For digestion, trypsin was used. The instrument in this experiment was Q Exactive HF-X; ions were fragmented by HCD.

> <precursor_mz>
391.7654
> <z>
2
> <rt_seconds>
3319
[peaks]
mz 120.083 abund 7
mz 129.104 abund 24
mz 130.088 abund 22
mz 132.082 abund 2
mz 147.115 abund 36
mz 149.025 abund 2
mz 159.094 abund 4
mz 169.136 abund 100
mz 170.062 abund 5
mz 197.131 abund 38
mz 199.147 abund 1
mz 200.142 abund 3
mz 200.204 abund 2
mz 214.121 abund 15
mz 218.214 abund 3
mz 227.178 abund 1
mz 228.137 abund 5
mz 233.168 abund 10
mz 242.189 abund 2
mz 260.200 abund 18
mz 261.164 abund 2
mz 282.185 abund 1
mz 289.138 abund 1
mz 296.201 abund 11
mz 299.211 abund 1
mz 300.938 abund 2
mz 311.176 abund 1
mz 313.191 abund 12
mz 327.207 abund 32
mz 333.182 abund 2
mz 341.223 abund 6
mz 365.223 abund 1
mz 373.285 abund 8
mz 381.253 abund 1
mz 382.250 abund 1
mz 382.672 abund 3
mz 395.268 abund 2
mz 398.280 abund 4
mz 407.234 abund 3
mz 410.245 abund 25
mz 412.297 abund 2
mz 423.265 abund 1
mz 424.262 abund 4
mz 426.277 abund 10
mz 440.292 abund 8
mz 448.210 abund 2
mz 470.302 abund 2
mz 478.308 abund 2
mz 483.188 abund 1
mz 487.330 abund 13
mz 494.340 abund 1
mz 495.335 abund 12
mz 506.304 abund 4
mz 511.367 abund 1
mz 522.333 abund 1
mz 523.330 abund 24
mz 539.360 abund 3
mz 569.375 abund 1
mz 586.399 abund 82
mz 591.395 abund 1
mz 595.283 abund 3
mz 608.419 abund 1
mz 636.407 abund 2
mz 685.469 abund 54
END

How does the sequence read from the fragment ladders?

A precursor at m/z 391.7654 with charge 2+ means a neutral mass of 781.516 Da.

Series: y; read from: C-terminus; start: water plus a proton (19.018):
y1 147.115: +128.097 = K
y2 260.200: +113.085 = L/I
y3 373.285: +113.085 = L/I
y4 487.330: +114.045 = N
y5 586.399: +99.069 = V
y6 685.469: +99.070 = V
Last y ion to whole peptide (MH+): 97.05 = P

Reading from the N-terminal end, the b series starts at a proton (1.007):
b2 197.131: +196.124 = a gap that fits P + V (order open)
b3 296.201: +99.070 = V
b4 410.245: +114.044 = N
b5 523.330: +113.085 = L/I
End of the b ladder to MH+ - H2O: 241.18 = a gap that fits K + L/I (order open)

The spectrum is assigned to PVVNLLK, calculated mass 781.506 Da. The masses do not tell L from I, so that choice is not read from the ladders.

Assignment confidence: high
Annotated peaks: 169.14 is a2 | 586.40 is y5 | 685.47 is y6 | 197.13 is b2 | 147.12 is y1 | 327.21 is internal-VNL | 410.25 is b4 | 129.10 is y1-H2O | 523.33 is b5 | 130.09 is y1-NH3 | 260.20 is y2 | 214.12 is internal-VN | 487.33 is y4 | 313.19 is internal-VVN | 495.34 is a5 | 296.20 is b3 | 426.28 is internal-VVNL | 373.29 is y3 | 440.29 is internal-VNLL | 341.22 is internal-NLL | 228.14 is internal-NL | 506.30 is b5-NH3 | 200.14 is internal-NL-CO | 242.19 is y2-H2O | 470.30 is y4-NH3 | 199.15 is internal-VV | 569.38 is y5-NH3 | 382.25 is a4 | 227.18 is internal-LL